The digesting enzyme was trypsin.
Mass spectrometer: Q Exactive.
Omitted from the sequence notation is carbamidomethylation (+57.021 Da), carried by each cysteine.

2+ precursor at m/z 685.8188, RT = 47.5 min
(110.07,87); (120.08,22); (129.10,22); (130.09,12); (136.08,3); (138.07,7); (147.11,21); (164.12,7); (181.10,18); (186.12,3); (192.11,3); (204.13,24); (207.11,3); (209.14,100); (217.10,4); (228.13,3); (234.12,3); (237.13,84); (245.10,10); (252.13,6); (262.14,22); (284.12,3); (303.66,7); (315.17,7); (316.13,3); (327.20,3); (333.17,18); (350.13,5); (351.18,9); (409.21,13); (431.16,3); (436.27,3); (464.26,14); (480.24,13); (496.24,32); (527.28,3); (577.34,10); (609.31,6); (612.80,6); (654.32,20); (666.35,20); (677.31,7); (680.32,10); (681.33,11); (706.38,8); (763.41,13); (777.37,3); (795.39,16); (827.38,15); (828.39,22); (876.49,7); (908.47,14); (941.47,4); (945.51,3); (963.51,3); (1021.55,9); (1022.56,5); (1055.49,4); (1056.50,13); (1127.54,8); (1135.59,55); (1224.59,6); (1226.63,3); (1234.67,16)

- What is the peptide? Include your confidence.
  1. M[Oxidation]PADLFAEFEGK, high

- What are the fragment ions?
  147.11 y1+, 204.13 y2+, 480.24 y4+, 680.32 y6+, 827.38 y7+, 245.10 b2+, 316.13 b3+, 431.16 b4+, 129.10 y1-H2O+, 130.09 y1-NH3+, 186.12 y2-H2O+, 315.17 y3-H2O+, 181.10 b2-CH4SO+, 252.13 b3-CH4SO+, 217.10 a2+, 120.08 immonium F

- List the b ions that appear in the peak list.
  b2, b3 and b4.